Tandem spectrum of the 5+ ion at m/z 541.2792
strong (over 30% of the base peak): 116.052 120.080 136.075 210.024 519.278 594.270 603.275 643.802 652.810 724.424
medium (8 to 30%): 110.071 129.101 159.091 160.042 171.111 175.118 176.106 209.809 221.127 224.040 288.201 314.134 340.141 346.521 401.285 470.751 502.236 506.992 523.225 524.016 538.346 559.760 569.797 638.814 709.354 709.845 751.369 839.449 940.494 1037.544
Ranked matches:
* MAHQHDRLESVIFTPTDWHLLR (confident)
Theoretical neutral mass: 2701.3547 Da
Precursor error: +1.8 ppm
Share of listed intensity explained: 68%
Bond coverage: 14 of 21
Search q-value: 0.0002
Precursor neutral mass: 2701.360 Da
Marked peaks: 175.118 y1+, 288.201 y2+, 401.285 y3+, 538.346 y4+, 724.424 y5+, 839.449 y6+, 940.494 y7+, 470.751 y7++, 1037.544 y8+, 519.278 y8++, 346.521 y8+++, 569.797 y9++, 340.141 b3+, 559.760 b9++, 603.275 b10++, 652.810 b11++, 709.354 b12++, 594.270 b10-H2O++, 643.802 b11-H2O++, 314.134 PTD internal, 110.071 imm H, 120.080 imm F, 159.091 imm W

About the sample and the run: Protease used: trypsin. The peptides were measured on Q Exactive HF.